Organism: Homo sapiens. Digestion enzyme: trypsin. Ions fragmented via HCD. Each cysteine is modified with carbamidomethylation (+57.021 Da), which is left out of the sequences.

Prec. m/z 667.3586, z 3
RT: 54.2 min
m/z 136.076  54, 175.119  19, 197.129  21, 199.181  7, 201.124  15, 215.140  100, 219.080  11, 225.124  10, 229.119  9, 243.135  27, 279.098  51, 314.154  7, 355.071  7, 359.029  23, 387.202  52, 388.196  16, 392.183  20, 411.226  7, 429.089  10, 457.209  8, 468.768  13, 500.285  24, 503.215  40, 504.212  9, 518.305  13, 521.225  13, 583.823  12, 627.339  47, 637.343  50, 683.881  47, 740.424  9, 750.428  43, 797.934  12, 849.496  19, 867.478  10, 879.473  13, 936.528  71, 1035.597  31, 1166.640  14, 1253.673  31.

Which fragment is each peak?
175.119 y1+ +R
387.202 y3+ +PD
500.285 y4+ +I
637.343 y5+ +H
750.428 y6+ +I
849.496 y7+ +V
936.528 y8+ +S
468.768 y8++
1035.597 y9+ +V
518.305 y9++
1166.640 y10+ +M
583.823 y10++
1253.673 y11+ +S
627.339 y11++
683.881 y12++ +I
740.424 y13++ +I
797.934 y14++ +D
879.473 y15++ +Y
243.135 b2+ +EI
521.225 b4+ +YD
225.124 b2-H2O+
503.215 b4-H2O+
215.140 a2+
201.124 internal IS
219.080 internal SM
229.119 internal DI
279.098 internal YD
392.183 internal IYD
136.076 Imm-Y

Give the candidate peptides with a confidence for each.
EIYDIISMVSVIHIPDR (confidence 99%)